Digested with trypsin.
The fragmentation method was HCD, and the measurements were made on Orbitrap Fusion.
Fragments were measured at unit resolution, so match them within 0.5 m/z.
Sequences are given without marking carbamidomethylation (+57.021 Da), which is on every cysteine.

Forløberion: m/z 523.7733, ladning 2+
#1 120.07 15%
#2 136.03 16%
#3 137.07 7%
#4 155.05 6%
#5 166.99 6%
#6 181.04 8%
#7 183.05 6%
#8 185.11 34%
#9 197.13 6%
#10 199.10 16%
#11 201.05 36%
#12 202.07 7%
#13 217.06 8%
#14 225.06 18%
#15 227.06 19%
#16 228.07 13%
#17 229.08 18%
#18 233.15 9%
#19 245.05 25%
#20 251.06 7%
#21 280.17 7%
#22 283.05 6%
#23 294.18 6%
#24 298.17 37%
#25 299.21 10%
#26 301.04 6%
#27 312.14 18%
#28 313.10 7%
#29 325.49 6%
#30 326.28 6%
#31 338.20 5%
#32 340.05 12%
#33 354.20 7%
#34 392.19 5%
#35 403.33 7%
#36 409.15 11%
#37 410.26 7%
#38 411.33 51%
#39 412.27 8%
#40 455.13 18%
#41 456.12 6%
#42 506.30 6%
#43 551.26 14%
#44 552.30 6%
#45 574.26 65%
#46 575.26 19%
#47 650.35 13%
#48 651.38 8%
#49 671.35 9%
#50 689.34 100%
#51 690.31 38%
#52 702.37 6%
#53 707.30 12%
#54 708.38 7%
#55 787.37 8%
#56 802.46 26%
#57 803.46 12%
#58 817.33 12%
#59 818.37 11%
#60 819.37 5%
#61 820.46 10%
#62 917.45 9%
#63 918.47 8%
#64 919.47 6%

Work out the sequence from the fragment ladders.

The precursor ion at m/z 523.7733 carries charge 2+, so its neutral mass is 1045.532 Da.

From a start of water plus a proton (19.018), the y ions read from the C-terminal end:
y? 185.11: +166.09 = an unresolved gap
y? 298.17: +113.06 = L/I
y? 411.33: +113.16 = L/I
y? 574.26: +162.93 = Y
y? 689.34: +115.08 = D
y? 802.46: +113.12 = L/I
y? 917.45: +114.99 = D
The last y ion falls 129.09 short of MH+, which corresponds to E

What the steps support is EDLDYLL<gap 166.09>; they leave the rest open. Read L as L or I.

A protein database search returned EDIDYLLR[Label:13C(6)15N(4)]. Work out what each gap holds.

The gap of 166.09 is R[Label:13C(6)15N(4)], calculated 166.109.
Whole peptide: calculated 1045.532 Da, measured 1045.532.

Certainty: very strong, 99%
Fragment ions: 136.03: Imm-Y, 185.11: y1, 217.06: a2, 227.06: b2-18, 245.05: b2, 280.17: y2-18, 298.17: y2, 340.05: b3-18, 411.33: y3, 412.27: y3 isotope, 455.13: b4-18, 456.12: b4-18 isotope, 574.26: y4, 575.26: y4 isotope, 671.35: y5-18, 689.34: y5, 690.31: y5 isotope, 802.46: y6, 803.46: y6 isotope, 917.45: y7